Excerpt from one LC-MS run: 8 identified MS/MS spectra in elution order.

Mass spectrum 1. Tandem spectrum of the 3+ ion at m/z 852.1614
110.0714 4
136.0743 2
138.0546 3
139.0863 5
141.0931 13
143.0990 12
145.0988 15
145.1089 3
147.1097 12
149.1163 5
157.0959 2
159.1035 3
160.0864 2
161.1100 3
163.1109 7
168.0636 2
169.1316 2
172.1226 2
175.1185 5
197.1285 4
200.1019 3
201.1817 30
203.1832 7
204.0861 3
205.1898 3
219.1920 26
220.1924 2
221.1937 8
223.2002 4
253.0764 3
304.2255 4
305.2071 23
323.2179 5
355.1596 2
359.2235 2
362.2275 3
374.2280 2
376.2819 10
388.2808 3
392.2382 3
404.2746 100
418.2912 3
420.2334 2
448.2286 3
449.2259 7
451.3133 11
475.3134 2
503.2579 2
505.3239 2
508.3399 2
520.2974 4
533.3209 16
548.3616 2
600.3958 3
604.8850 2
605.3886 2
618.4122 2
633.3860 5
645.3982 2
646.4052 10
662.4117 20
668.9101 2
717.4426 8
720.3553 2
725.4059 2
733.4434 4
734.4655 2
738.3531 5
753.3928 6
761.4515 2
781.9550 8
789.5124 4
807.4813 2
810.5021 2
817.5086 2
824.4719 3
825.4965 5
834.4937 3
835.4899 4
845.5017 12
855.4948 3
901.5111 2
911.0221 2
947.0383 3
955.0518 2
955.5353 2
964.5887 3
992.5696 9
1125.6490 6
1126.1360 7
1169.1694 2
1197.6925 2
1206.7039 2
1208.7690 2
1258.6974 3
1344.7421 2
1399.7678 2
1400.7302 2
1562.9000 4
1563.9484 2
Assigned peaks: y1 +K[iTRAQ8plex] at 451.3133 | y3 +PN at 662.4117 | y6 +GGK[iTRAQ8plex] at 1208.7690 | y6 2+ at 604.8850 | y7 2+ +Q at 668.9101 | y8 2+ +E at 733.4434 | y9 +P at 1562.9000 | y9 2+ at 781.9550 | y10 2+ +F at 855.4948 | y12 2+ +AQ at 955.0518 | b1 +[iTRAQ8plex]-V at 404.2746 | b2 +E at 533.3209 | b3 +I at 646.4052 | b4 +A at 717.4426 | b5 +Q at 845.5017 | b6 +F at 992.5696 | b12 2+ at 947.0383 | y3-NH3 at 645.3982 | y11-NH3 2+ at 911.0221 | a1 at 376.2819 | a2 at 505.3239 | a3 at 618.4122 | a5 at 817.5086 | int. PEQ at 355.1596 | y6 2+ 13C at 605.3886
Call: [iTRAQ8plex]-VEIAQFPEQGGK[iTRAQ8plex]PNK[iTRAQ8plex] (confidence 0.99)
PTMs: an iTRAQ 8-plex tag on the N-terminus, an iTRAQ 8-plex tag on K12 and an iTRAQ 8-plex tag on K15 | Chemical formula: C94[13C]21H188N29[15N]3O32 | Monoisotopic mass: 2553.4683 Da | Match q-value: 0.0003 | Protein: Putative filamin-A isoform X4 (C7M84_021889, A0A3R7Q393) | Order taken from the database: G10-K12, P13-N14

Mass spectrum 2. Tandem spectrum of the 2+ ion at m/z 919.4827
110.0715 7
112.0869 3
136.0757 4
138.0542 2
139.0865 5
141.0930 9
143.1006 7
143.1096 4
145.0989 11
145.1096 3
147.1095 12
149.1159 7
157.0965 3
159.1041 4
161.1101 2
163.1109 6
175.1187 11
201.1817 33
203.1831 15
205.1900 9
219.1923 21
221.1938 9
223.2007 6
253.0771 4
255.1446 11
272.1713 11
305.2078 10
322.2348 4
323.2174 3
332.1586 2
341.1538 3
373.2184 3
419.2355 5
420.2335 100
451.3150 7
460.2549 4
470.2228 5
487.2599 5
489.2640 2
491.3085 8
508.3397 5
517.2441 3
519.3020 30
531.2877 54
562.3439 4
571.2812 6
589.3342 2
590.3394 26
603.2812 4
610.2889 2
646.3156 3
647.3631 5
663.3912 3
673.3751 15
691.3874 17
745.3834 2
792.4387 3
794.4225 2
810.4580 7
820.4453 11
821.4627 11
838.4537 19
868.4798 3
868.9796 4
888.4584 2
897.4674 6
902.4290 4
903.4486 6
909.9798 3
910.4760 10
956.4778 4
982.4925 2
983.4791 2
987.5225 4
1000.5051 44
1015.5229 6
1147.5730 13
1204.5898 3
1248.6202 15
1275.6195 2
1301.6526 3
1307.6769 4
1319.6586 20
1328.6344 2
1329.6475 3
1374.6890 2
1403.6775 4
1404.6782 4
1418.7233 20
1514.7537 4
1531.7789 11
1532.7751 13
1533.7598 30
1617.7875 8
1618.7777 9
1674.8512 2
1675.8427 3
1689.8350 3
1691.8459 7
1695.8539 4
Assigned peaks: y1 +R at 175.1187 | y2 +P at 272.1713 | y3 +T at 373.2184 | y4 +S at 460.2549 | y5 +A at 531.2877 | y6 +D at 646.3156 | y7 +V at 745.3834 | y9 +GT at 903.4486 | y10 +P at 1000.5051 | y11 +F at 1147.5730 | y12 +T at 1248.6202 | y13 +A at 1319.6586 | y14 +V at 1418.7233 | b2 +[iTRAQ8plex]-DV at 519.3020 | b3 +A at 590.3394 | b4 +T at 691.3874 | b5 +F at 838.4537 | b10 at 1307.6769 | y2-NH3 at 255.1446 | y10-H2O at 982.4925 | y10-NH3 at 983.4791 | y13-H2O at 1301.6526 | b4-H2O at 673.3751 | b5-H2O at 820.4453 | a2 at 491.3085 | a3 at 562.3439 | p-H2O 2+ at 910.4760 | int. PGTVD at 470.2228 | imm R-NH3 at 112.0869
Call: [iTRAQ8plex]-DVATFPGTVDASTPR (confidence 0.99)
PTMs: an iTRAQ 8-plex tag on the N-terminus | Chemical formula: C73[13C]7H128N21[15N]O27 | Monoisotopic mass: 1836.9524 Da | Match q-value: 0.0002 | Order taken from the database: G7-T8

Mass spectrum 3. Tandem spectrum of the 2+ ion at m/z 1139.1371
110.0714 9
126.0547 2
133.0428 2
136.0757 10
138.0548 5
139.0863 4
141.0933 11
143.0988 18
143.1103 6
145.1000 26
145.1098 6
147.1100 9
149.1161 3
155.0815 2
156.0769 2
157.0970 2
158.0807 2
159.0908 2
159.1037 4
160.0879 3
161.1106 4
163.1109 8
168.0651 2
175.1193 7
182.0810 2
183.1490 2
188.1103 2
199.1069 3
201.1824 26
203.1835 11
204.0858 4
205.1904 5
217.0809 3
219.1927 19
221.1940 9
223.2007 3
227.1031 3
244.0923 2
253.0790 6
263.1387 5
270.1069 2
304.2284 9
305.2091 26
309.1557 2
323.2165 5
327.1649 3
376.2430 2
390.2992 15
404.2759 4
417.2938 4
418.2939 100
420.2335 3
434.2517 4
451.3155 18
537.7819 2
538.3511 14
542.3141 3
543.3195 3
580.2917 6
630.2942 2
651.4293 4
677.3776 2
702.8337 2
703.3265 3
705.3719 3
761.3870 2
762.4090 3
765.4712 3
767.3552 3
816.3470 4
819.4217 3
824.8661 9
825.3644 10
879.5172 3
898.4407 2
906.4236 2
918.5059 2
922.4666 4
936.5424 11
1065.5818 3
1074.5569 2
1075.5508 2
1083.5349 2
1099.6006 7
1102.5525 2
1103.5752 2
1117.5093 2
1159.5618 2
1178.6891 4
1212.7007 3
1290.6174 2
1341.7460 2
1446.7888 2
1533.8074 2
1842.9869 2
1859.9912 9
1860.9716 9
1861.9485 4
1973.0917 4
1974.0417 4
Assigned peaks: y1 +K[iTRAQ8plex] at 451.3155 | y2 +S at 538.3511 | y3 +I at 651.4293 | y4 +N at 765.4712 | y5 +N at 879.5172 | y6 +G at 936.5424 | y7 +Y at 1099.6006 | y8 +L at 1212.7007 | y10 +SF at 1446.7888 | y11 +S at 1533.8074 | y14 +PTQ at 1859.9912 | b1 +[iTRAQ8plex]-L at 418.2939 | b6 at 918.5059 | b7 +F at 1065.5818 | b8 +L at 1178.6891 | b9 +Y at 1341.7460 | y14-NH3 at 1842.9869 | a1 at 390.2992 | int. PTQ-H2O at 309.1557 | int. PTQ at 327.1649 | imm Y at 136.0757 | whole tag at 305.2091
Call: [iTRAQ8plex]-LPTQSSFLYGNNISK[iTRAQ8plex] (confidence 0.99)
PTMs: an iTRAQ 8-plex tag on the N-terminus and an iTRAQ 8-plex tag on K15 | Chemical formula: C89[13C]14H165N25[15N]2O30 | Monoisotopic mass: 2276.2626 Da | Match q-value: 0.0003 | Order taken from the database: P2-Q4

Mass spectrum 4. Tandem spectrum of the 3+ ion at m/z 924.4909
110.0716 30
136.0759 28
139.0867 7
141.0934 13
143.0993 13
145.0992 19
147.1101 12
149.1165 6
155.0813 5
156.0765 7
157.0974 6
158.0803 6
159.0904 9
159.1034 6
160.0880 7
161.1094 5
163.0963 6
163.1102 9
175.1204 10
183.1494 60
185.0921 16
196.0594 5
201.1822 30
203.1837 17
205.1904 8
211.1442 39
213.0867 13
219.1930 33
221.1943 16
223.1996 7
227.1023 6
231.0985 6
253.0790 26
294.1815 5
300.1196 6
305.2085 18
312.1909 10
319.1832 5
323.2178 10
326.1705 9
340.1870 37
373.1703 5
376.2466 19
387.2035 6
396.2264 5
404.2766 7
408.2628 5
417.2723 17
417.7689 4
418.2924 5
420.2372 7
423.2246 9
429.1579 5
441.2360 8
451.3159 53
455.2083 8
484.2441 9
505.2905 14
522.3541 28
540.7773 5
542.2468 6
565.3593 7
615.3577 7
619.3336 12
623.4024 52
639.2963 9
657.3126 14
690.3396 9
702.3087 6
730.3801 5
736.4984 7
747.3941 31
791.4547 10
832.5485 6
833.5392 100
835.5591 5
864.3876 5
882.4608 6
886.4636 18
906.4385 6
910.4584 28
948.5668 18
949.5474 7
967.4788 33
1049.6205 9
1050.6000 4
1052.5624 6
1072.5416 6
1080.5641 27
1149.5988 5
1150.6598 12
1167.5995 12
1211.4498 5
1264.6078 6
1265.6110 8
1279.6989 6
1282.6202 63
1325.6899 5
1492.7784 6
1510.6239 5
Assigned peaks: y1 +K[iTRAQ8plex] at 451.3159 | y2 +A at 522.3541 | y3 +T at 623.4024 | y5 +PI at 833.5392 | y5 2+ at 417.2723 | y6 +D at 948.5668 | y7 +T at 1049.6205 | y8 +T at 1150.6598 | y9 +E at 1279.6989 | b1 +[iTRAQ8plex]-A at 376.2466 | b2 +E at 505.2905 | b3 +N at 619.3336 | b4 +Q at 747.3941 | b5 +Y at 910.4584 | b6 +G at 967.4788 | b7 +L at 1080.5641 | b8 +S at 1167.5995 | b9 +D at 1282.6202 | y5-H2O 2+ at 408.2628 | b8-H2O at 1149.5988 | b9-H2O at 1264.6078 | b9-NH3 at 1265.6110 | a5 at 882.4608 | a7 at 1052.5624 | int. PL-CO at 183.1494 | int. DP-CO at 185.0921 | int. PL at 211.1442 | int. DP at 213.0867 | int. ET at 231.0985 | int. PIT-H2O at 294.1815 | int. SDP at 300.1196 | int. PIT at 312.1909 | int. DPL at 326.1705 | int. PLE at 340.1870 | int. GLSD at 373.1703 | int. PLET at 441.2360 | int. PLETTD at 657.3126 | imm Y at 136.0759
Call: [iTRAQ8plex]-AENQYGLSDPLETTDPITAK[iTRAQ8plex] (confidence 0.99)
PTMs: an iTRAQ 8-plex tag on the N-terminus and an iTRAQ 8-plex tag on K20 | Chemical formula: C107[13C]14H195N29[15N]2O42 | Monoisotopic mass: 2770.4486 Da | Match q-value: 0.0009 | Protein: Projectin (C7M84_009914, A0A423T5F8) | Order taken from the database: P10-L11, P16-I17

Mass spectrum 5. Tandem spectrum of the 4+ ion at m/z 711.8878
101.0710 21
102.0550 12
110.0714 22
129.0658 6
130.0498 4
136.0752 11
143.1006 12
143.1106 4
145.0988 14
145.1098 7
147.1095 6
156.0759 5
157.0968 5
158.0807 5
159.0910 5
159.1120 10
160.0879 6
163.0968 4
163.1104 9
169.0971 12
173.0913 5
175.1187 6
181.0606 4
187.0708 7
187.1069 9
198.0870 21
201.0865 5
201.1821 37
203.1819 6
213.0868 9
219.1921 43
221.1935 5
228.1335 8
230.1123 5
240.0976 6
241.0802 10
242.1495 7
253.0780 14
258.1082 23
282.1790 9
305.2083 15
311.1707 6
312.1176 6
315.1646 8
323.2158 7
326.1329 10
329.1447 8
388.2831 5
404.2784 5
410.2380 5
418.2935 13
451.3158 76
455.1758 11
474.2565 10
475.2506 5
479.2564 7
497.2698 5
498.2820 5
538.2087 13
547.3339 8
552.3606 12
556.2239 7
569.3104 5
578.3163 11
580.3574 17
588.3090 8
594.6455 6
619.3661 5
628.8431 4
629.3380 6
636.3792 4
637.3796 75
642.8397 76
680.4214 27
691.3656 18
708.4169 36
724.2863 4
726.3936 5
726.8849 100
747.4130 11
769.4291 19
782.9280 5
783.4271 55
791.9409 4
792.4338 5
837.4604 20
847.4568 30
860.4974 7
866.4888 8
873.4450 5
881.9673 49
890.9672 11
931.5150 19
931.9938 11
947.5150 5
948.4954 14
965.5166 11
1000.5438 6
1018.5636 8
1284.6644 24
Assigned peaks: y1 +K[iTRAQ8plex] at 451.3158 | y2 +E at 580.3574 | y3 +G at 637.3796 | y4 +A at 708.4169 | y5 +E at 837.4604 | y6 +Q at 965.5166 | b1 +[iTRAQ8plex]-L at 418.2935 | b2 +E at 547.3339 | b4 +AE at 747.4130 | b5 +L at 860.4974 | b7 +AS at 1018.5636 | b8 2+ +H at 578.3163 | b9 +E at 1284.6644 | b9 2+ at 642.8397 | b10 2+ +P at 691.3656 | b11 2+ +A at 726.8849 | b12 2+ +I at 783.4271 | b13 2+ +Q at 847.4568 | b14 2+ +S at 890.9672 | y3-H2O at 619.3661 | y6-H2O at 947.5150 | y6-NH3 at 948.4954 | y6-H2O 2+ at 474.2565 | b7-H2O at 1000.5438 | b8-H2O 2+ at 569.3104 | b14-H2O 2+ at 881.9673 | b15-NH3 2+ at 931.9938 | int. AG at 129.0658 | int. SV-CO at 159.1120 | int. PA at 169.0971 | int. EA-CO at 173.0913 | int. GE at 187.0708 | int. SV at 187.1069 | int. EA at 201.0865 | int. VQ at 228.1335 | int. QE-CO at 230.1123 | int. QE-H2O at 240.0976 | int. IQ at 242.1495 | int. QE at 258.1082 | int. PAI at 282.1790 | int. QSV at 315.1646 | int. QEA at 329.1447 | int. PAIQ at 410.2380 | int. PAIQS at 497.2698 | imm Q at 101.0710 | imm E at 102.0550 | imm H at 110.0714
Call: [iTRAQ8plex]-LEAELASHEPAIQSVQEAGEK[iTRAQ8plex] (confidence 0.99)
PTMs: an iTRAQ 8-plex tag on the N-terminus and an iTRAQ 8-plex tag on K21 | Chemical formula: C109[13C]14H202N32[15N]2O42 | Monoisotopic mass: 2843.5126 Da | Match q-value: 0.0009 | Protein: Spectrin alpha chain (C7M84_018870, A0A3R7LUE4) | Order taken from the database: A3-E4, A6-S7

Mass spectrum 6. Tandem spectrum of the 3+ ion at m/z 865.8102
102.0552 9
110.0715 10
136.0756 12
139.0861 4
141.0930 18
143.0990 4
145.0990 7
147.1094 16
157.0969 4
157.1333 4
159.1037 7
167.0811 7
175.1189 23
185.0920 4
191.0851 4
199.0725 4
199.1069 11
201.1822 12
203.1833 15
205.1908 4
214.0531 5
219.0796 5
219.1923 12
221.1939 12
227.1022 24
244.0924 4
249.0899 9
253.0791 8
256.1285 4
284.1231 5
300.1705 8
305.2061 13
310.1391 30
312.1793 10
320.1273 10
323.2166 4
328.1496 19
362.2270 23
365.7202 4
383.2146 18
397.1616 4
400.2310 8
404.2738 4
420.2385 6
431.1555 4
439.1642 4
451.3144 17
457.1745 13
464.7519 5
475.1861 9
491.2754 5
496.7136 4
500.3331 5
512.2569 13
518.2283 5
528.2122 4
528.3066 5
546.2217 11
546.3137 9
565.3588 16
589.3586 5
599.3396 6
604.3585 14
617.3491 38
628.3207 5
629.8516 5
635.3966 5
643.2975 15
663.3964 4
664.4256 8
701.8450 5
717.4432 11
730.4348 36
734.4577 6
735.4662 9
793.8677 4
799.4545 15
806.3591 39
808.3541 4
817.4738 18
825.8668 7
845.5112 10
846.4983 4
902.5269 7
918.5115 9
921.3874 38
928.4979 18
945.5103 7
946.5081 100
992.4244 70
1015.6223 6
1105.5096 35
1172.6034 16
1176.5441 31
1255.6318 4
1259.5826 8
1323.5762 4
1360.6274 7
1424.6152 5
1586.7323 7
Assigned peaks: y1 +K[iTRAQ8plex] at 451.3144 | y2 +N at 565.3588 | y3 +V at 664.4256 | y4 +A at 735.4662 | b1 +[iTRAQ8plex]-D at 420.2385 | b2 +A at 491.2754 | b3 +I at 604.3585 | b4 +L at 717.4432 | b5 +Q at 845.5112 | b6 +G at 902.5269 | y5-H2O at 846.4983 | imm E at 102.0552
Call: [iTRAQ8plex]-DAILQGLNESGTDLEAVNK[iTRAQ8plex] (confidence 0.90)
PTMs: an iTRAQ 8-plex tag on the N-terminus and an iTRAQ 8-plex tag on K19 | Chemical formula: C97[13C]14H187N29[15N]2O39 | Monoisotopic mass: 2594.4013 Da | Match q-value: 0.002 | Protein: Putative hfb2 protein (C7M84_016463, A0A3R7PAX5) | Order taken from the database: L7-E15

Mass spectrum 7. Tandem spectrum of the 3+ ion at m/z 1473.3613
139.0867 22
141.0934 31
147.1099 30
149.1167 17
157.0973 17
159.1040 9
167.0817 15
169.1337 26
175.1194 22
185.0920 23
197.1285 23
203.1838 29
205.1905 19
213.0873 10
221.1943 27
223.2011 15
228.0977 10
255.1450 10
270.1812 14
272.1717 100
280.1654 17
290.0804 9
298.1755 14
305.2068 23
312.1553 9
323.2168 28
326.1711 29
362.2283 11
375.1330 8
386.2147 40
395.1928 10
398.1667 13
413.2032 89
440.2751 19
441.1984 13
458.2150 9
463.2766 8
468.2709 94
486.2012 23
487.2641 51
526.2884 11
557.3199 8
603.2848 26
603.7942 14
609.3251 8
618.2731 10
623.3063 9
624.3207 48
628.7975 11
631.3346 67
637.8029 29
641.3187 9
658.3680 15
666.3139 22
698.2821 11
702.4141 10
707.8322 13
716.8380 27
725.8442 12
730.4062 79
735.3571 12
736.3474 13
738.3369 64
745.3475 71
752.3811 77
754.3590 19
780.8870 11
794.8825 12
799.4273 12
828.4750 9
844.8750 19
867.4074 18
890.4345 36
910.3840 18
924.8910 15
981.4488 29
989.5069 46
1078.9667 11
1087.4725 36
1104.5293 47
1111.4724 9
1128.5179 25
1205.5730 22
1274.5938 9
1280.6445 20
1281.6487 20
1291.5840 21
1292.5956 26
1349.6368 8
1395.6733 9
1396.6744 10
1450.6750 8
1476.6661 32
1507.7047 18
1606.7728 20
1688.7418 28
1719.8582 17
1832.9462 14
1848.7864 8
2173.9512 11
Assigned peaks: y1 +R at 175.1194 | y2 +P at 272.1717 | y3 +N at 386.2147 | y4 +T at 487.2641 | y5 +H at 624.3207 | y6 +Q at 752.3811 | y7 +D at 867.4074 | y8 +N at 981.4488 | y9 +F at 1128.5179 | y10 +Y at 1291.5840 | y12 +GQ at 1476.6661 | y14 +PD at 1688.7418 | y14 2+ at 844.8750 | y15 +C[Carbamidomethyl] at 1848.7864 | y15 2+ at 924.8910 | y18 +PVE at 2173.9512 | y18 2+ at 1087.4725 | b1 +[iTRAQ8plex]-Y at 468.2709 | b2 +Y at 631.3346 | b3 +V at 730.4062 | b4 +C[Carbamidomethyl] at 890.4345 | b5 +V at 989.5069 | b6 +D at 1104.5293 | b7 +T at 1205.5730 | b9 +SG at 1349.6368 | b10 +T at 1450.6750 | b11 +G at 1507.7047 | b12 +V at 1606.7728 | b13 +L at 1719.8582 | b14 +L at 1832.9462 | y2-NH3 at 255.1450 | y6-NH3 at 735.3571 | y18-NH3 2+ at 1078.9667 | b8-H2O at 1274.5938 | a3 at 702.4141 | int. GV at 157.0973 | int. PS-H2O at 167.0817 | int. PV-CO at 169.1337 | int. PS at 185.0920 | int. PV at 197.1285 | int. DP at 213.0873 | int. GVL at 270.1812 | int. LPS-H2O at 280.1654 | int. EC[Carbamidomethyl] at 290.0804 | int. LPS at 298.1755 | int. DPV at 312.1553 | int. IDP at 326.1711 | int. C[Carbamidomethyl]VD at 375.1330 | int. PDGQ at 398.1667 | int. PSID at 413.2032 | int. DPVE at 441.1984 | int. PVEC[Carbamidomethyl] at 486.2012 | int. PSIDPV at 609.3251 | int. PVEC[Carbamidomethyl]PD at 698.2821 | y10 13C at 1292.5956
Call: [iTRAQ8plex]-YYVC[Carbamidomethyl]VDTSGTGVLLPSIDPVEC[Carbamidomethyl]PDGQYFNDQHTNPR (confidence 0.99)
PTMs: an iTRAQ 8-plex tag on the N-terminus, carbamidomethylation on C4 and carbamidomethylation on C22 | Chemical formula: C186[13C]7H289N50[15N]O64S2 | Monoisotopic mass: 4417.0574 Da | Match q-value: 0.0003 | Protein: Peritrophin-44-like protein (C7M84_008578, A0A423T995) | Order taken from the database: S8-G9, P15-D18, P19-E21, P23-D24, G25-Q26

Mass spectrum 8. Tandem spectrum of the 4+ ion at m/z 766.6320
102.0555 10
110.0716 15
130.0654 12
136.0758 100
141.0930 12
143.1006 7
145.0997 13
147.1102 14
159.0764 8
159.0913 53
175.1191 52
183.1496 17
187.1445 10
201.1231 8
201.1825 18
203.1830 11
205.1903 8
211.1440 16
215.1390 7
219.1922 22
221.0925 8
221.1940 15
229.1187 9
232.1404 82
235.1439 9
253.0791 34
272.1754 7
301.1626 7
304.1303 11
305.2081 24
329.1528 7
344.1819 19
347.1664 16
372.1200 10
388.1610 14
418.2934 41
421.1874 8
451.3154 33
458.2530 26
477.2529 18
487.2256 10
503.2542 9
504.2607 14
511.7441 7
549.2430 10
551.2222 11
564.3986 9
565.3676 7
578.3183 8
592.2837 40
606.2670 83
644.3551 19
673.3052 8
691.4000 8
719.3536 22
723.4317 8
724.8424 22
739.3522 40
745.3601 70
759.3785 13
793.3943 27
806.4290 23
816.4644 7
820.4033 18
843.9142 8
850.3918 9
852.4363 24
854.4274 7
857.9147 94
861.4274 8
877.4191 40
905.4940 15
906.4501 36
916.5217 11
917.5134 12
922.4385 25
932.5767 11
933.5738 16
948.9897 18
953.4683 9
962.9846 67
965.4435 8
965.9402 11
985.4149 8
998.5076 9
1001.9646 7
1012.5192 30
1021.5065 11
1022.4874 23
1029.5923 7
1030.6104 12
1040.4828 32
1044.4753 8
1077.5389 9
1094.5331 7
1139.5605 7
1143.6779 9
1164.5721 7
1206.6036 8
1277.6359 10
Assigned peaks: y1 +R at 175.1191 | y3 +MD at 421.1874 | y4 +Q at 549.2430 | y5 +G at 606.2670 | y6 +L at 719.3536 | y7 +T at 820.4033 | y8 +G at 877.4191 | y9 +Y at 1040.4828 | y10 +V at 1139.5605 | b1 +[iTRAQ8plex]-L at 418.2934 | b2 +F at 565.3676 | b4 +GT at 723.4317 | b11 2+ at 793.3943 | b12 2+ +E at 857.9147 | b13 2+ +P at 906.4501 | b14 2+ +L at 962.9846 | b15 2+ +V at 1012.5192 | y9-H2O 2+ at 511.7441 | b18-NH3 2+ at 1164.5721 | imm E at 102.0555 | imm Y at 136.0758
Call: [iTRAQ8plex]-LFGTFAEERDDEPLVYGTLGQMDR (confidence 0.99)
PTMs: an iTRAQ 8-plex tag on the N-terminus | Chemical formula: C128[13C]7H207N34[15N]O44S | Monoisotopic mass: 3062.4962 Da | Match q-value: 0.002 | Protein: Alkylglycerol monooxygenase (C7M84_020201, A0A423UBG1) | Order taken from the database: G3-T4, F5-D11, M22-D23

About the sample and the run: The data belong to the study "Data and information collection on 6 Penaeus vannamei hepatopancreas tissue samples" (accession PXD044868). The specimen is from Penaeus vannamei. Sample conditions: material: hepatopancreas; treatment: white spot syndrome virus infection; time: 12 h post infection. Peptides were generated by digestion with trypsin. MS used: Q Exactive HF.